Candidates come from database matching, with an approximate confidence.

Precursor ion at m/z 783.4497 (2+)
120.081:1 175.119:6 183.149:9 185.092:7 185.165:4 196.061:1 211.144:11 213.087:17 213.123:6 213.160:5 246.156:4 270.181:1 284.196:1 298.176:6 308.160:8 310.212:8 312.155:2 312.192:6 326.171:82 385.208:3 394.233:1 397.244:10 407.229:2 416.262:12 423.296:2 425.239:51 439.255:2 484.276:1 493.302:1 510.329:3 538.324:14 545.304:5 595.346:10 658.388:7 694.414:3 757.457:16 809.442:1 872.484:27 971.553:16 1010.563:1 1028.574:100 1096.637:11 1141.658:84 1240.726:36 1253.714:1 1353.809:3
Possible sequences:
* DPIVLGVDVLEGIAR, 0.99
Modifications: none
Theoretical neutral mass: 1564.8825 Da
Precursor mass error: +1.5 ppm
Intensity explained: 94%
Backbone bonds with an ion: 12 of 14
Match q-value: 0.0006
Measured neutral mass: 1564.885 Da
Stretches of unproven order: D1-P2, G12-I13
Ions assigned: 175.119 -> y(1), 183.149 -> internal PI-CO, 185.092 -> a(2), 185.165 -> internal IV-CO, 211.144 -> internal PI, 213.087 -> b(2), 213.160 -> internal IV, 246.156 -> y(2), 270.181 -> internal VLG, 298.176 -> a(3), 308.160 -> b(3)-H2O, 310.212 -> internal PIV, 326.171 -> b(3), 385.208 -> internal LGVD, 397.244 -> a(4), 407.229 -> b(4)-H2O, 416.262 -> y(4), 423.296 -> internal PIVL, 425.239 -> b(4), 510.329 -> a(5), 538.324 -> b(5), 545.304 -> y(5), 595.346 -> b(6), 658.388 -> y(6), 694.414 -> b(7), 757.457 -> y(7), 809.442 -> b(8), 872.484 -> y(8), 971.553 -> y(9), 1010.563 -> y(10)-H2O, 1028.574 -> y(10), 1141.658 -> y(11), 1240.726 -> y(12), 1353.809 -> y(13)

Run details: The sample was obtained from Nicotiana benthamiana. Recorded for this sample: material: leaf; extract: streptavidin-enriched biotinylated proteins; treatment: biotin labelling; method: Q Exactive HF, top7; pooled peak list. The proteins had been digested by trypsin. Where isotope peaks gave a fragment's charge, it was converted to its singly charged m/z.